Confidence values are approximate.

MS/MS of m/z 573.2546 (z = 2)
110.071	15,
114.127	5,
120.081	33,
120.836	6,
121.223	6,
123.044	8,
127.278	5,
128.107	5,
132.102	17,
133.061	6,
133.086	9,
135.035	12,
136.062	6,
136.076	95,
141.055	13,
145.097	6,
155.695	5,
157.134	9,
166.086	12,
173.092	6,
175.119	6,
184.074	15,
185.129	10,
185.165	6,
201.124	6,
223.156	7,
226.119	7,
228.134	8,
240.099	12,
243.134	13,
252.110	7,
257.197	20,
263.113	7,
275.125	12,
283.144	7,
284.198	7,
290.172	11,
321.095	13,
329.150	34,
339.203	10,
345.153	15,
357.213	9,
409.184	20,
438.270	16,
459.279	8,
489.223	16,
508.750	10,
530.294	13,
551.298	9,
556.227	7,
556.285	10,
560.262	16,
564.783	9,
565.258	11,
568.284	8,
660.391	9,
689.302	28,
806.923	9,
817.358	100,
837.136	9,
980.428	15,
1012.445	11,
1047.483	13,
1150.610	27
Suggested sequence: HHDVAEQYF - very strong
Molecular formula: C52H68N14O16 | Monoisotopic mass: 1144.4938 Da | Backbone bonds with an ion: 6 of 8 | Protein match: Tetratricopeptide repeat protein 23 (TTC23, Q5W5X9) | Protein positions: 287-295 | Organism: Homo sapiens | Neutral mass: 1144.495 Da | Residues the ladder does not order: D3-V4
Peaks accounted for:
166.086	y1
329.150	y2
275.125	b2
489.223	b4
560.262	b5
689.302	b6
345.153	b6^2+
817.358	b7
409.184	b7^2+
980.428	b8
110.071	H immonium
120.081	F immonium
136.076	Y immonium

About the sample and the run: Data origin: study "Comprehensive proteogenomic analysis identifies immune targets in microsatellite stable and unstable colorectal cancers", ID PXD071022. Source organism: Homo sapiens. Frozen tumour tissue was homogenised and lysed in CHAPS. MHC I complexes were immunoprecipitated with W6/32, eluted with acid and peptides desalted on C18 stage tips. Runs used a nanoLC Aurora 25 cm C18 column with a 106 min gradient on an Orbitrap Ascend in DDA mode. The sample: material: primary tumor tissue (colon); clinical group: colorectal adenocarcinoma; extract: HLA class I peptides (W6/32 immunoprecipitation). The peptides were not produced by a protease digestion step. Measurements were performed with Orbitrap Ascend as the instrument.